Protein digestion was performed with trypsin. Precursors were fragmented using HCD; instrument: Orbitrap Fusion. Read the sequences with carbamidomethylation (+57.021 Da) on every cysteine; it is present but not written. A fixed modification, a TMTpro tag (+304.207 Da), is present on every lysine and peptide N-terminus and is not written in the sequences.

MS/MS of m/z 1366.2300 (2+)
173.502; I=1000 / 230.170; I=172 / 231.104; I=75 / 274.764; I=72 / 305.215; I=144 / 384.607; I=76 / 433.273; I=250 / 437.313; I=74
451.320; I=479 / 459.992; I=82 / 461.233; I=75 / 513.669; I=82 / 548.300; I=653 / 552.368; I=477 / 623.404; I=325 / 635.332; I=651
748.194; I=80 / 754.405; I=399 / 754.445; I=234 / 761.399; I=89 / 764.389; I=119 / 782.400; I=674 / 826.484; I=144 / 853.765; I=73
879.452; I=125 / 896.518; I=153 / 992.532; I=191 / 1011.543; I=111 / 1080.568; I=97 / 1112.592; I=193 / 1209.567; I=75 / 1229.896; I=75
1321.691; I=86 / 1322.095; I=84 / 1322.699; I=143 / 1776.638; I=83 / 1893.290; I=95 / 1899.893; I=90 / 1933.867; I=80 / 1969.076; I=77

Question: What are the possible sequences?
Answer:
* QDSFPISLEQAVTDAAMATK (confidence 99%)

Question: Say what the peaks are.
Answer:
305.215 whole tag
433.273 b1
451.320 y1
548.300 b2
552.368 y2
623.404 y3
635.332 b3
754.405 a4
754.445 y4
761.399 y12-H2O++
764.389 b4-H2O
782.400 b4
879.452 b5
896.518 y6
992.532 b6
1011.543 y7
1112.592 y8
1321.691 b9